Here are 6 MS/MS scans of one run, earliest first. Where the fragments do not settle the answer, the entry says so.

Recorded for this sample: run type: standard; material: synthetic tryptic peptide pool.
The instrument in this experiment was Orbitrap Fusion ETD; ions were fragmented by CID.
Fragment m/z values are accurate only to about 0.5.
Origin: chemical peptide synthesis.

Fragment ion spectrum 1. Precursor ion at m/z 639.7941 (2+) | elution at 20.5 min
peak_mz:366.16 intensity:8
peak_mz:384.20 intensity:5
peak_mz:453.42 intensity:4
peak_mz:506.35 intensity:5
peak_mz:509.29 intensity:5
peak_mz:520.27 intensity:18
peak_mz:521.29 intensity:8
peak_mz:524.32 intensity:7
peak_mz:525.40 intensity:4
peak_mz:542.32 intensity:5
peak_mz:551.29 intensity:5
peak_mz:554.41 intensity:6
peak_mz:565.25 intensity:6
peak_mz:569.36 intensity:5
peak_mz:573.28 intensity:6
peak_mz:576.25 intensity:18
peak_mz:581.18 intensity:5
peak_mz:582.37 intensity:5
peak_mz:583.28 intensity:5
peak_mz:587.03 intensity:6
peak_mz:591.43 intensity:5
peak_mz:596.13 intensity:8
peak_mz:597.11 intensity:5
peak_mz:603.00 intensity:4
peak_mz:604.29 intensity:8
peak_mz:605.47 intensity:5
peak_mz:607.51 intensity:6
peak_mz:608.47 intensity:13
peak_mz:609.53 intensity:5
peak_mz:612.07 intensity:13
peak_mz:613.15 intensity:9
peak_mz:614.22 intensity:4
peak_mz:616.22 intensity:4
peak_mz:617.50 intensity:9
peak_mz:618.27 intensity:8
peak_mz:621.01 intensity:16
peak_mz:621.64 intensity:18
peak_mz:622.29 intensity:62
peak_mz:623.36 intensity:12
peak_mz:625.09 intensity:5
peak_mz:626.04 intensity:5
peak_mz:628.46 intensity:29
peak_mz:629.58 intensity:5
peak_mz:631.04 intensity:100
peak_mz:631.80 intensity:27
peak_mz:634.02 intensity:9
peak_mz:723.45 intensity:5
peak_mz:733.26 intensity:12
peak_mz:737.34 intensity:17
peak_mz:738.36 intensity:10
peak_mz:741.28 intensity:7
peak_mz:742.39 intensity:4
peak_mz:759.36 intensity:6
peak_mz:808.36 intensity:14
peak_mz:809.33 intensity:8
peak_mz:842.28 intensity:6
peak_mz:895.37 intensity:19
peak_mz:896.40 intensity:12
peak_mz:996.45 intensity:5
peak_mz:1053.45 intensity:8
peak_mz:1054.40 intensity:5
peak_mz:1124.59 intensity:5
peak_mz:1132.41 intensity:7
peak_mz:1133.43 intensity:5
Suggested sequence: PGAGTSAGC[Carbamidomethyl]PFEK
Confidence in the match: 0.99
Bond coverage: 8 of 12 | Termini: one end was not made by the enzyme
Fragment ions:
| m/z | ion |
|---|---|
| 520.27 | y4 |
| 737.34 | y6 +GC[Carbamidomethyl] |
| 808.36 | y7 +A |
| 895.37 | y8 +S |
| 996.45 | y9 +T |
| 1053.45 | y10 +G |
| 1124.59 | y11 +A |
| 384.20 | b5 |
| 542.32 | b7 +SA |
| 759.36 | b9 +GC[Carbamidomethyl] |
| 1132.41 | b12 +PFE |
| 366.16 | b5-18 |
| 524.32 | b7-18 |
| 581.18 | b8-18 |
| 741.28 | b9-18 |
| 631.04 | precursor-18^2 |
| 521.29 | y4 M+1 |
| 738.36 | y6 M+1 |
| 742.39 | b9-18 M+1 |
| 809.33 | y7 M+1 |
| 896.40 | y8 M+1 |
| 1054.40 | y10 M+1 |
| 1133.43 | b12 M+1 |

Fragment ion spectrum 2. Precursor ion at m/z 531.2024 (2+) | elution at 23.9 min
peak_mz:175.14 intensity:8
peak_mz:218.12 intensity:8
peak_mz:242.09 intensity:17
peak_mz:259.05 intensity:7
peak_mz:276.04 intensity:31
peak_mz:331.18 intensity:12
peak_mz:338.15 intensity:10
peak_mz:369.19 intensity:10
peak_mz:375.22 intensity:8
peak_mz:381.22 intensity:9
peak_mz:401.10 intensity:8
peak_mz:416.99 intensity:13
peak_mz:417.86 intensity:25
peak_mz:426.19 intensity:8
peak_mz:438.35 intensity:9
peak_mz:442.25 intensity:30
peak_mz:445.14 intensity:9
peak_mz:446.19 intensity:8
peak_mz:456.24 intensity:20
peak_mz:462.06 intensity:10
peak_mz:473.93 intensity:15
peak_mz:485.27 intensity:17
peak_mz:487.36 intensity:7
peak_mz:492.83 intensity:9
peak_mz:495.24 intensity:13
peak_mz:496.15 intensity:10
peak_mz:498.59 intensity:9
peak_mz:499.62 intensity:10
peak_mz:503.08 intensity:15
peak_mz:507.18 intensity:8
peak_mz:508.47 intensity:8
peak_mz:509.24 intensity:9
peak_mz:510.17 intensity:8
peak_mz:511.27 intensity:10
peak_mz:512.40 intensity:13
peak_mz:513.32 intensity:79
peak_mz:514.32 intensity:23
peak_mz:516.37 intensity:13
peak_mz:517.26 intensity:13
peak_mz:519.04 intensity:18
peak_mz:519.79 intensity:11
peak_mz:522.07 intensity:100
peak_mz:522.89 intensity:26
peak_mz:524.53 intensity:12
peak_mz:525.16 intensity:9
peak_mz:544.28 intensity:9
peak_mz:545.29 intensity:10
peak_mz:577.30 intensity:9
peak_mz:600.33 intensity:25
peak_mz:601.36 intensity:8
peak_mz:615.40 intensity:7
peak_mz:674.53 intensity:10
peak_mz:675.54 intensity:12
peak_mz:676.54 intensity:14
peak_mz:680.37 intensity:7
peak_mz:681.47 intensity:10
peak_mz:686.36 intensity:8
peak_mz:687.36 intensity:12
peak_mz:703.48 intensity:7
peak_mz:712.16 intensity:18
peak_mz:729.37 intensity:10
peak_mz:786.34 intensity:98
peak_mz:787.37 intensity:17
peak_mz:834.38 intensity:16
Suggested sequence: DC[Carbamidomethyl]GEDFYR
Confidence in the match: 0.99
Bond coverage: 7 of 7 | Termini: one end was not made by the enzyme
Fragment ions:
| m/z | ion |
|---|---|
| 175.14 | y1 +R |
| 338.15 | y2 +Y |
| 485.27 | y3 +F |
| 600.33 | y4 +D |
| 729.37 | y5 +E |
| 786.34 | y6 +G |
| 473.93 | y7^2 +C[Carbamidomethyl] |
| 276.04 | b2 +DC[Carbamidomethyl] |
| 462.06 | b4 +GE |
| 577.30 | b5 +D |
| 259.05 | b2-17 |
| 522.07 | precursor-18^2 |
| 601.36 | y4 M+1 |
| 787.37 | y6 M+1 |

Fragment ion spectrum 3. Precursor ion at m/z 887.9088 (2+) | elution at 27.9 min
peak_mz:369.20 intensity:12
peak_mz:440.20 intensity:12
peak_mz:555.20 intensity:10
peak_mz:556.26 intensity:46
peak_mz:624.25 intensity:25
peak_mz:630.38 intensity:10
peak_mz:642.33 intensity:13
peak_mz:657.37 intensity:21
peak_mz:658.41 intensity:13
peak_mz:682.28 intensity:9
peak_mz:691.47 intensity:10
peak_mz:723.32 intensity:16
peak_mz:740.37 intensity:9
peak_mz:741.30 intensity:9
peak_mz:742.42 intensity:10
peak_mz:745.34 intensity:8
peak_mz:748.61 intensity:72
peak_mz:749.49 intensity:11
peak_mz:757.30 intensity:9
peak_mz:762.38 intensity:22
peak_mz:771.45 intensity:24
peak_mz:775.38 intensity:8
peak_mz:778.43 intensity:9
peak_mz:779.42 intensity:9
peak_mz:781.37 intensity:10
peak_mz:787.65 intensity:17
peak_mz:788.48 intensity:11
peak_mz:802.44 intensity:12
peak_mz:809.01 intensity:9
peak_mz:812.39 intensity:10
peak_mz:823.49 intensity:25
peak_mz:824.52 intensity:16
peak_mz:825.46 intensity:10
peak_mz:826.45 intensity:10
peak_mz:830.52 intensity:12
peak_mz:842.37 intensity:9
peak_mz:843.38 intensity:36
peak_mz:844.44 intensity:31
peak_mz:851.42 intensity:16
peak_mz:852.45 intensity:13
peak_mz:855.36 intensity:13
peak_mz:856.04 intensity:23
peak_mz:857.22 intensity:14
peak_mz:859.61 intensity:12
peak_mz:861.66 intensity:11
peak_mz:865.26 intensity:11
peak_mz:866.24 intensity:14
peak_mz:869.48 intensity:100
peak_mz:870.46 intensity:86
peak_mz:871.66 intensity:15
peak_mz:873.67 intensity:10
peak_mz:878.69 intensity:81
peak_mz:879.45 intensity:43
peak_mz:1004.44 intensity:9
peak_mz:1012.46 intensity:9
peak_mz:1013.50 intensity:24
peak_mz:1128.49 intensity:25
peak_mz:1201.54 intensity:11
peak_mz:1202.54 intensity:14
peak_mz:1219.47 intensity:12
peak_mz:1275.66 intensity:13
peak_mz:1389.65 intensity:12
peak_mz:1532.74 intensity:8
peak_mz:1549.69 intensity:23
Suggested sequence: PQC[Carbamidomethyl]NFDELNTPQSPK
Confidence in the match: 0.99
Bond coverage: 8 of 14 | Termini: one end was not made by the enzyme
Fragment ions:
| m/z | ion |
|---|---|
| 556.26 | y5 |
| 657.37 | y6 +T |
| 771.45 | y7 +N |
| 1013.50 | y9 +EL |
| 1128.49 | y10 +D |
| 1275.66 | y11 +F |
| 1389.65 | y12 +N |
| 1549.69 | y13 +C[Carbamidomethyl] |
| 775.38 | y13^2 |
| 762.38 | b6 |
| 1004.44 | b8 +EL |
| 1219.47 | b10 +NT |
| 369.20 | b3-17 |
| 745.34 | b6-17 |
| 1201.54 | b10-18 |
| 1202.54 | b10-17 |
| 878.69 | precursor-18^2 |

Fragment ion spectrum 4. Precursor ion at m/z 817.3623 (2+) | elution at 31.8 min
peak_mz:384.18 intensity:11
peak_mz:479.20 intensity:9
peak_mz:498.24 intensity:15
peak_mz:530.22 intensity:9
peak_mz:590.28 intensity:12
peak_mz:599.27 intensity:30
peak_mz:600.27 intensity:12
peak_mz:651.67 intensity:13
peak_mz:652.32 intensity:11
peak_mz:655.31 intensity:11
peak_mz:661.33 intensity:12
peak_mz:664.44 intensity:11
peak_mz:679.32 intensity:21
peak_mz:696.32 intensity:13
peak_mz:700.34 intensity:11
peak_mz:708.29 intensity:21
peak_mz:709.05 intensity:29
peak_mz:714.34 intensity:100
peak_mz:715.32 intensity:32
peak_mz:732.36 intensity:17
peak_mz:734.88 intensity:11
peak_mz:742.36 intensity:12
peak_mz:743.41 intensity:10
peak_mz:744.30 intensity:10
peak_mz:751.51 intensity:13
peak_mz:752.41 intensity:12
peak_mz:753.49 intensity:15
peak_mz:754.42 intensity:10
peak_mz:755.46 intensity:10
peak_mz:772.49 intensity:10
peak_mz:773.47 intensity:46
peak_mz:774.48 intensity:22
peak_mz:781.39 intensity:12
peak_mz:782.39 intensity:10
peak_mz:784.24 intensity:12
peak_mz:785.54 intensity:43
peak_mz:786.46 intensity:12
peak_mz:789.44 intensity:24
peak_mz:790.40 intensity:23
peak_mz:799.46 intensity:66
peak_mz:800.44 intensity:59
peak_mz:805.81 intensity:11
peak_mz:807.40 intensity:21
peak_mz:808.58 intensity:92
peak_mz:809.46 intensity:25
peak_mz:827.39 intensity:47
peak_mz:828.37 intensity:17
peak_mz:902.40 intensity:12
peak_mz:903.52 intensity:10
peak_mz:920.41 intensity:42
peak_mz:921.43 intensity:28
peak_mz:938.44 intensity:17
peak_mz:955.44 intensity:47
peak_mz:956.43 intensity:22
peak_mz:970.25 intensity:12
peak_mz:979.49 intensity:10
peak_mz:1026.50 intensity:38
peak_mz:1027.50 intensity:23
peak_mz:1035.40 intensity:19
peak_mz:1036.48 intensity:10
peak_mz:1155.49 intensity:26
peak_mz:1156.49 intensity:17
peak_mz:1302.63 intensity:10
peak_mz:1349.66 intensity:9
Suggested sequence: MSLM[Oxidation]EAQIDTNVEH
Confidence in the match: 0.98
Bond coverage: 11 of 13 | Termini: one end was not made by the enzyme
Fragment ions:
| m/z | ion |
|---|---|
| 384.18 | y3 +VEH |
| 498.24 | y4 +N |
| 599.27 | y5 +T |
| 714.34 | y6 +D |
| 827.39 | y7 +I |
| 955.44 | y8 +Q |
| 1026.50 | y9 +A |
| 1155.49 | y10 +E |
| 1302.63 | y11 +M[Oxidation] |
| 708.29 | y12^2 +L |
| 479.20 | b4 |
| 679.32 | b6 +EA |
| 807.40 | b7 +Q |
| 920.41 | b8 +I |
| 1035.40 | b9 +D |
| 1349.66 | b12 +TNV |
| 696.32 | y6-18 |
| 938.44 | y8-17 |
| 590.28 | b5-18 |
| 661.33 | b6-18 |
| 902.40 | b8-18 |
| 808.58 | precursor-18^2 |
| 600.27 | y5 M+1 |
| 715.32 | y6 M+1 |
| 828.37 | y7 M+1 |
| 921.43 | b8 M+1 |
| 956.43 | y8 M+1 |
| 1027.50 | y9 M+1 |
| 1036.48 | b9 M+1 |
| 1156.49 | y10 M+1 |

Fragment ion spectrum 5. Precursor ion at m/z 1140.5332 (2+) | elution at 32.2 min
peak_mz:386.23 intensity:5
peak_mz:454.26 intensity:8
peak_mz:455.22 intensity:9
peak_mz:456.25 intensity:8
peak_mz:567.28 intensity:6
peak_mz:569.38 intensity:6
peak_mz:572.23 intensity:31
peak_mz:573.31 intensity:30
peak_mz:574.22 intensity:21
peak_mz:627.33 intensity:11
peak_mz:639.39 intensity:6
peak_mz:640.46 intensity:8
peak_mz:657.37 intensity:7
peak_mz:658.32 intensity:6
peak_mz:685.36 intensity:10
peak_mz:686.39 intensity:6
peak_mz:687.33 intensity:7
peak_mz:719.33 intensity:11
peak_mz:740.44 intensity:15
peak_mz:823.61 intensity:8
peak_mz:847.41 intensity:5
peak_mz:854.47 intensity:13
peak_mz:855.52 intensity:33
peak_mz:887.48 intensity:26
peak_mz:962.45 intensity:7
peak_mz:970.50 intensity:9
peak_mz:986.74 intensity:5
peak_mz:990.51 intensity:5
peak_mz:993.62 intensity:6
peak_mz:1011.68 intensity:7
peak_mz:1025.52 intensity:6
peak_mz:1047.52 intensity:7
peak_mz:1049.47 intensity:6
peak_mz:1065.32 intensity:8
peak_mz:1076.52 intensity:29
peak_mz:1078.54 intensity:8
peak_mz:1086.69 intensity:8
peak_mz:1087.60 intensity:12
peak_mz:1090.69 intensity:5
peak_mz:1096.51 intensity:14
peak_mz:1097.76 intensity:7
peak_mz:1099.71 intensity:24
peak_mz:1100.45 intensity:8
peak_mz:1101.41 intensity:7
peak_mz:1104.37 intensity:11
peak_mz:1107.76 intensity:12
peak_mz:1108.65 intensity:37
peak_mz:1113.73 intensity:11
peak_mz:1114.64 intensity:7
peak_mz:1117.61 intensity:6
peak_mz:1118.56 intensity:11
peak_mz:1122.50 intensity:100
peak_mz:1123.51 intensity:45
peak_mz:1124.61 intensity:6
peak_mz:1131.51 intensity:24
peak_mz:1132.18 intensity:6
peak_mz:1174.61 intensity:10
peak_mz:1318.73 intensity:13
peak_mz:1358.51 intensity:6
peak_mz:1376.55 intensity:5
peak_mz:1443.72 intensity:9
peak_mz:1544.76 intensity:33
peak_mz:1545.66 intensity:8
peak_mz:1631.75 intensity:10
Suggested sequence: QEYNNSPEGSSTVM[Oxidation]LQLNPR
Confidence in the match: 0.99
Bond coverage: 10 of 19 | Termini: one end was not made by the enzyme
Fragment ions:
| m/z | ion |
|---|---|
| 386.23 | y3 +NPR |
| 627.33 | y5 +QL |
| 740.44 | y6 +L |
| 887.48 | y7 +M[Oxidation] |
| 1087.60 | y9 +TV |
| 1174.61 | y10 +S |
| 1318.73 | y12 +GS |
| 1544.76 | y14 +PE |
| 1631.75 | y15 +S |
| 1076.52 | y19^2 |
| 962.45 | b8 |
| 719.33 | b6-17 |
| 1376.55 | b13-17 |
| 1131.51 | precursor-18^2 |
| 1545.66 | y14 M+1 |

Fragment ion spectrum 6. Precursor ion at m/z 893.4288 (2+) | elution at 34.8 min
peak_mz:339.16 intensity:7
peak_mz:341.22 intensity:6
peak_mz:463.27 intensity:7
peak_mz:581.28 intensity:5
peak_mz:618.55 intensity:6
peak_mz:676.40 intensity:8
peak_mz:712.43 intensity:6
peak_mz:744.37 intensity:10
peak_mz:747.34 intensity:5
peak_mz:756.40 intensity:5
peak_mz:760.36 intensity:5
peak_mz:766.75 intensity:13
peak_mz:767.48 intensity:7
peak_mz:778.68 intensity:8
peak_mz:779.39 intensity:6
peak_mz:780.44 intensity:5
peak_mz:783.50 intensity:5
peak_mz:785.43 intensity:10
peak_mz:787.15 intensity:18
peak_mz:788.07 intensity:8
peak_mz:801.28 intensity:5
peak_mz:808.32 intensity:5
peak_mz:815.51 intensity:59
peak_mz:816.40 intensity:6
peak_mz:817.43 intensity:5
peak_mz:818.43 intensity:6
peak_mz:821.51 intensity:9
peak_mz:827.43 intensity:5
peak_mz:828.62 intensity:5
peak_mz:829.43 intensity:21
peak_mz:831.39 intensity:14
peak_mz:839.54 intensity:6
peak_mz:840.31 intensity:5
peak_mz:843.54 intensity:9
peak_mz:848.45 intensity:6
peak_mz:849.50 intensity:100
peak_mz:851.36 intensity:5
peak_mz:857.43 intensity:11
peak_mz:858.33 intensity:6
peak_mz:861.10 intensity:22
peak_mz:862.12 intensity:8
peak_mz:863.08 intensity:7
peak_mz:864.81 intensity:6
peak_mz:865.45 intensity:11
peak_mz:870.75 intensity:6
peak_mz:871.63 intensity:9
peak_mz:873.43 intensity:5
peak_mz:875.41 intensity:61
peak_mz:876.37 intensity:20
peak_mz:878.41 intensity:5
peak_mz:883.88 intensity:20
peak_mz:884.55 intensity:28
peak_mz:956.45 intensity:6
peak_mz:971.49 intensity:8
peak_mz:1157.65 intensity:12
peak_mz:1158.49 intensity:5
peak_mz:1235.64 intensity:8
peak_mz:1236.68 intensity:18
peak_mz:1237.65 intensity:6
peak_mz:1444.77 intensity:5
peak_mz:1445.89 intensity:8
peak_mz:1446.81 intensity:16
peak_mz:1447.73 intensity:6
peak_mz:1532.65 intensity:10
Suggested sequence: GVPPYDSVQVYGYEGR
Confidence in the match: 0.80
Runners-up: something unlisted, probability 0.20
Fragment ions:
| m/z | ion |
|---|---|
| 581.28 | y5 |
| 744.37 | y6 +Y |
| 843.54 | y7 +V |
| 971.49 | y8 +Q |
| 1157.65 | y10 +SV |
| 1532.65 | y13 +PYD |
| 815.51 | b8 |
| 884.55 | precursor-18^2 |
| 816.40 | b8 M+1 |
| 1158.49 | y10 M+1 |